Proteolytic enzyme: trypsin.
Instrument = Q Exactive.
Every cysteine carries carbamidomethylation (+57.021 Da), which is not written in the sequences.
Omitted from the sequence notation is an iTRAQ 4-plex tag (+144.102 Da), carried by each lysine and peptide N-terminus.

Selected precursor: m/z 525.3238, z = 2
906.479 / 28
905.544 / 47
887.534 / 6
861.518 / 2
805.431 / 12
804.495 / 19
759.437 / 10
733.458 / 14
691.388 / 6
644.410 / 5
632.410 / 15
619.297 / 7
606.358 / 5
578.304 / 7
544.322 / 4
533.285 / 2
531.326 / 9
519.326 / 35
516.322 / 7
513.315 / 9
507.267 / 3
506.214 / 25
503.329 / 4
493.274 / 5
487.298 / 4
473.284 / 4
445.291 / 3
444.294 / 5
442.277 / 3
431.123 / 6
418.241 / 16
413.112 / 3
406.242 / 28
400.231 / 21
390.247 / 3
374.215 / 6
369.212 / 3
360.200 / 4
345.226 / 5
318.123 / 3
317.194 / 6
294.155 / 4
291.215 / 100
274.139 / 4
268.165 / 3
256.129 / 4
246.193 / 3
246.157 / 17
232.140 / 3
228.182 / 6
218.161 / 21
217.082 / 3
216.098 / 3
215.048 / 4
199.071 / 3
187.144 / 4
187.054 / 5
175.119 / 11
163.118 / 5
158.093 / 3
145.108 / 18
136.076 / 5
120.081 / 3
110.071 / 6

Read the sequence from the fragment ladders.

The precursor at m/z 525.3238, charge 2+, has a neutral mass of 1048.633 Da.

The y ladder begins at 19.018 (water plus a proton) and is read from the C-terminus:
y1 291.215: +272.197 = K(+144.10)
y2 406.242: +115.027 = D
y3 519.326: +113.084 = L/I
y4 632.410: +113.084 = L/I
y5 733.458: +101.048 = T
y6 804.495: +71.037 = A
Gap from the last y ion to MH+: 245.15 = T with the terminal +144.10

For the b series, read from the N-terminus and start from a proton (1.007):
b1 246.157: +245.150 = T with the terminal +144.10
b2 317.194: +71.037 = A
b3 418.241: +101.047 = T
b4 531.326: +113.085 = L/I
b5 644.410: +113.084 = L/I
b6 759.437: +115.027 = D
Subtract the last b ion from the whole peptide (MH+, less water): 272.19 = K(+144.10)

The matched peptide is TATILDK, calculated mass 1048.637 Da. The ladders do not distinguish L from I.

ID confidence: very strong, 99%
Marked peaks: whole tag at 145.108; a1 at 218.161; b1 at 246.157; y1 at 291.215; b2 at 317.194; a3 at 390.247; b3-H2O at 400.231; y2 at 406.242; b3 at 418.241; a4 at 503.329; b4-H2O at 513.315; p-H2O++ at 516.322; y3 at 519.326; b4 at 531.326; y4 at 632.410; b5 at 644.410; y5 at 733.458; b6 at 759.437; y6 at 804.495